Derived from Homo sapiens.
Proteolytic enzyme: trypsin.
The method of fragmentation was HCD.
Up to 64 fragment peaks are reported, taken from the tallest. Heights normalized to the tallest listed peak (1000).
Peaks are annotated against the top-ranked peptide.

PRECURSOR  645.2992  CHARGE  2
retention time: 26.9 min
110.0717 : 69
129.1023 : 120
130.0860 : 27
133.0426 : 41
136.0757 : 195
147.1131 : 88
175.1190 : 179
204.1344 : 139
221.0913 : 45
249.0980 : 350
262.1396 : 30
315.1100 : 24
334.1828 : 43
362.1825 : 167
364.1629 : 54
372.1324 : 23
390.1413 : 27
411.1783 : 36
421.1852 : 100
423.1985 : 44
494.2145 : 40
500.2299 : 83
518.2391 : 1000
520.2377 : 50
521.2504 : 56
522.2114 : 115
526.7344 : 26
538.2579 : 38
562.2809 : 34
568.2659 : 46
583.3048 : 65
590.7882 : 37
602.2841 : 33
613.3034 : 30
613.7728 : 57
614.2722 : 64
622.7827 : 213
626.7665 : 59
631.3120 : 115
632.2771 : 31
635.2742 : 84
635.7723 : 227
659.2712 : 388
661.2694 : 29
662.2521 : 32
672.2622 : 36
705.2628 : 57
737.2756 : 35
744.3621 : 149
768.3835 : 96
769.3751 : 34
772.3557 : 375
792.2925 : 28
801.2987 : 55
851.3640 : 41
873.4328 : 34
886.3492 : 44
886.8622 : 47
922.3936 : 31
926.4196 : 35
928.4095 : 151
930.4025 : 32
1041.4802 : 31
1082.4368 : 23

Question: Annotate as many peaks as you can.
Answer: 518.2391 y5, 659.2712 b5, 772.3557 b6, 249.0980 b2, 362.1825 b3, 928.4095 y8, 744.3621 a6, 204.1344 y2, 129.1023 y1-H2O, 522.2114 b4, 421.1852 y4, 768.3835 y7, 147.1131 y1, 110.0717 Imm-H, 521.2504 y9 2+, 364.1629 y3, 334.1828 a3, 133.0426 Imm-C(cam), 494.2145 a4, 411.1783 HIC(cam) internal, 926.4196 b8, 130.0860 y1-NH3, 315.1100 PGC(cam) internal, 372.1324 PGC(cam)G internal

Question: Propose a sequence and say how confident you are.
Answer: (pyro)-QHIC(cam)HIPGC(cam)GK (near certain)

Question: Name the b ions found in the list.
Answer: b2, b3, b4, b5, b6 and b8.

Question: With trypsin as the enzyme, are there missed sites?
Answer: Missed cleavages: none.